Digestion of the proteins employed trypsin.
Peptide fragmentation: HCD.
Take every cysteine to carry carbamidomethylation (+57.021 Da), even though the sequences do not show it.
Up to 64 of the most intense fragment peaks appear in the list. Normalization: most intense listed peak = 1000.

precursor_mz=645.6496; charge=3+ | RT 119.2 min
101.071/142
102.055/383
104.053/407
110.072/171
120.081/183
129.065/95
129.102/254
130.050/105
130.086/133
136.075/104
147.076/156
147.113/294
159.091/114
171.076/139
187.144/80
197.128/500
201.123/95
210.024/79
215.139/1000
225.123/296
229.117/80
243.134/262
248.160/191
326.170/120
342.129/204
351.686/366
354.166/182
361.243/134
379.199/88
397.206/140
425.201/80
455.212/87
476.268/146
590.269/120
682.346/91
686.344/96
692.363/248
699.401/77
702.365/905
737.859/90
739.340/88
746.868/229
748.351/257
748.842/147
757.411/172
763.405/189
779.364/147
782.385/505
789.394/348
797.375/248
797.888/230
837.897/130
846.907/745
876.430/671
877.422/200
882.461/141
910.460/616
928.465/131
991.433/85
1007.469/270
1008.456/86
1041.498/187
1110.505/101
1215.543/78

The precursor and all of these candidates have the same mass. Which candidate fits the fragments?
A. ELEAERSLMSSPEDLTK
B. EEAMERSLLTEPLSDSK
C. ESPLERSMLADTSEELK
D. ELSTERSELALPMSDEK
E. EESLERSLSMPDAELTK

ELEAERSLMSSPEDLTK (A). Matched b and y ions by option: 15 for A, 2 for B, 1 for C, 3 for D and 3 for E.

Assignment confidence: 99%
Annotated peaks: 147.113 y1, 248.160 y2, 361.243 y3, 476.268 y4, 702.365 y6, 351.686 y6++, 789.394 y7, 876.430 y8, 1007.469 y9, 682.346 y12++, 746.868 y13++, 782.385 y14++, 846.907 y15++, 243.134 b2, 928.465 b8, 129.102 y1-H2O, 130.086 y1-NH3, 737.859 y13-H2O++, 837.897 y15-H2O++, 225.123 b2-H2O, 354.166 b3-H2O, 425.201 b4-H2O, 797.375 b7-H2O, 910.460 b8-H2O, 1041.498 b9-H2O, 102.055 a1, 215.139 a2, 201.123 int(SL), 229.117 int(DL), 342.129 int(PED), 455.212 int(PEDL), 104.053 M immonium